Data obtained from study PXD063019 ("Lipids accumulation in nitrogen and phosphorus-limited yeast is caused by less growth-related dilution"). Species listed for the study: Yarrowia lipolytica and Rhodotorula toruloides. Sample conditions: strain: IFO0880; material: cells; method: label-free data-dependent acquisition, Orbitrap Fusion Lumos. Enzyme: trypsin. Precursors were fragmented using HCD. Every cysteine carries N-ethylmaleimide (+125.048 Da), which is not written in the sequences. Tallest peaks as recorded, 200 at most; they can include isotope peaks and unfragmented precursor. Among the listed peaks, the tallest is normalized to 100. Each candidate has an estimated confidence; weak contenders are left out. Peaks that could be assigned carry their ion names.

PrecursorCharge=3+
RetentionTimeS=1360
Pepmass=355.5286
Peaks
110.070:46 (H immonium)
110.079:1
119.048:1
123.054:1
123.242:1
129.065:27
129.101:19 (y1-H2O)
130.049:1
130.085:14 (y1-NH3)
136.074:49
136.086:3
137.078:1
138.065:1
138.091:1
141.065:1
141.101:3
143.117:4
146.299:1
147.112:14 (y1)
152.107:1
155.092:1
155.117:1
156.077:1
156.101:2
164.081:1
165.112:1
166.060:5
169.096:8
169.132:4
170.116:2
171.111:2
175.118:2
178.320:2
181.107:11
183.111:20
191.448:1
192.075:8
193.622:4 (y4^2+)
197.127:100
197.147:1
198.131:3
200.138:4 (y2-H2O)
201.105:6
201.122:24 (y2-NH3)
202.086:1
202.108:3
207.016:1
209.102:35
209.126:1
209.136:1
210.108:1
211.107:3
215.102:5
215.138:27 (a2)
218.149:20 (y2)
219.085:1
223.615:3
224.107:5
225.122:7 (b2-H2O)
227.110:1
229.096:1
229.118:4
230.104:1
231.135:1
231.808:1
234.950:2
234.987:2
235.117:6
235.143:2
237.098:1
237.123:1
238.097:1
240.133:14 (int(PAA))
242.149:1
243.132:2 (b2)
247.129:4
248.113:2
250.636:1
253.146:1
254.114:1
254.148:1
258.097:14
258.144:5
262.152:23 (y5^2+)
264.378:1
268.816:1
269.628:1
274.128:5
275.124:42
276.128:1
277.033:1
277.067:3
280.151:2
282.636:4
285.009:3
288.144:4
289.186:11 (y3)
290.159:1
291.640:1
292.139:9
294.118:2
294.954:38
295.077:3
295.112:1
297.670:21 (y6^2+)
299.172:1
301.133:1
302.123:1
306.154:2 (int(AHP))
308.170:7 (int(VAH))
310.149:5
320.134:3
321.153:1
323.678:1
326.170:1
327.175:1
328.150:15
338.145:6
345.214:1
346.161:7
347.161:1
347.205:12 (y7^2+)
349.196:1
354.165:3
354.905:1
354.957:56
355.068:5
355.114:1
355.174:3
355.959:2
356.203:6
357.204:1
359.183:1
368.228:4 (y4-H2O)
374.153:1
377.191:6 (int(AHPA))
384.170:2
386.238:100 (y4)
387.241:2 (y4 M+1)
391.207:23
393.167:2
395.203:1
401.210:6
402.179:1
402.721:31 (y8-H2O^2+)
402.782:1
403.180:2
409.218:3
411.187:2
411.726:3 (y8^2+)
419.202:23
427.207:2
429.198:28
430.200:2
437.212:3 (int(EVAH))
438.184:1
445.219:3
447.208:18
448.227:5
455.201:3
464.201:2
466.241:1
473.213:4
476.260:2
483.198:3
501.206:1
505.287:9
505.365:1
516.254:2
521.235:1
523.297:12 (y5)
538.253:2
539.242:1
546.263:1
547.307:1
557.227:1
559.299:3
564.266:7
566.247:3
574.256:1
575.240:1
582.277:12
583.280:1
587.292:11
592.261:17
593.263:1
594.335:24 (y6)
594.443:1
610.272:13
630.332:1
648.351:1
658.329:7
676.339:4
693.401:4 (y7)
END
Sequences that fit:
1. EIEVAHPAAK	99%
Modified residues: none
Formula: C47H77N13O15
Monoisotopic mass: 1063.5662 Da
Explained intensity: 34%
Measured neutral mass: 1063.564 Da